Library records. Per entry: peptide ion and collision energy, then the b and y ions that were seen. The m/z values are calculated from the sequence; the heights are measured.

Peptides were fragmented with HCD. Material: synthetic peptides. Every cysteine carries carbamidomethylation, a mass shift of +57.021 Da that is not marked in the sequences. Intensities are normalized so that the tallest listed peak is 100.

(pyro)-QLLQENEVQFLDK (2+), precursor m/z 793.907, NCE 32
147.113: 71 [y1]
225.123: 14 [b2]
262.140: 84 [y2]
338.207: 75 [b3]
375.224: 62 [y3]
466.266: 29 [b4]
522.292: 100 [y4]
595.309: 29 [b5]
625.307: 8 [y10++]
650.351: 82 [y5]
709.352: 5 [b6]
749.419: 56 [y6]
838.394: 50 [b7]
878.462: 32 [y7]
937.463: 5 [b8]
992.505: 75 [y8]
1065.521: 6 [b9]
1121.547: 83 [y9]
1249.606: 16 [y10]

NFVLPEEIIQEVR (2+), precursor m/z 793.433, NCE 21
175.119: 3 [y1]
262.119: 32 [b2]
274.187: 2 [y2]
361.187: 100 [b3]
403.230: 2 [y3]
474.271: 45 [b4]
531.289: 4 [y4]
556.801: 16 [y9++]
613.343: 14 [y10++]
644.373: 4 [y5]
662.877: 3 [y11++]
757.457: 2 [y6]
886.499: 2 [y7]
942.493: 1 [b8]
1015.542: 1 [y8]
1055.577: 1 [b9]
1112.595: 91 [y9]
1225.679: 24 [y10]
1324.747: 9 [y11]

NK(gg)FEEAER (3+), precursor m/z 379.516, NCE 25
175.119: 25 [y1]
179.098: 3 [b2++]
188.103: 3 [y3++]
252.632: 3 [b3++]
304.162: 26 [y2]
357.188: 40 [b2]
375.199: 71 [y3]
381.674: 9 [b5++]
390.680: 5 [y6++]
504.241: 100 [y4]
511.749: 10 [y7++]
633.284: 57 [y5]
762.342: 6 [b5]
780.352: 27 [y6]

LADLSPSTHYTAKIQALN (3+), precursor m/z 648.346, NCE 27
133.061: 13 [y1]
185.128: 58 [b2]
246.145: 6 [y2]
300.155: 57 [b3]
317.182: 2 [y3]
413.239: 4 [b4]
445.241: 8 [y4]
500.271: 6 [b5]
579.817: 4 [y10++]
630.341: 4 [y11++]
673.857: 4 [y12++]
693.357: 4 [b13++]
722.383: 62 [y13++]
765.899: 68 [y14++]
813.928: 21 [b15++]
822.441: 25 [y15++]
849.446: 9 [b16++]
858.504: 9 [y8]
879.955: 100 [y16++]
915.473: 45 [y17++]
1021.568: 8 [y9]
1158.627: 13 [y10]

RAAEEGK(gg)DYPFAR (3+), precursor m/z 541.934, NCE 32
175.119: 10 [y1]
245.642: 14 [y4++]
246.156: 3 [y2]
299.183: 3 [b3]
327.174: 2 [y5++]
393.224: 11 [y3]
428.225: 13 [b4]
428.717: 4 [b7++]
486.231: 6 [b8++]
490.277: 100 [y4]
505.756: 3 [y7++]
534.267: 1 [y8++]
557.268: 18 [b5]
567.762: 2 [b9++]
614.289: 20 [b6]
616.289: 1 [b10++]
653.341: 44 [y5]
768.367: 48 [y6]
856.427: 4 [b7]
971.454: 9 [b8]
1067.527: 1 [y8]
1134.517: 2 [b9]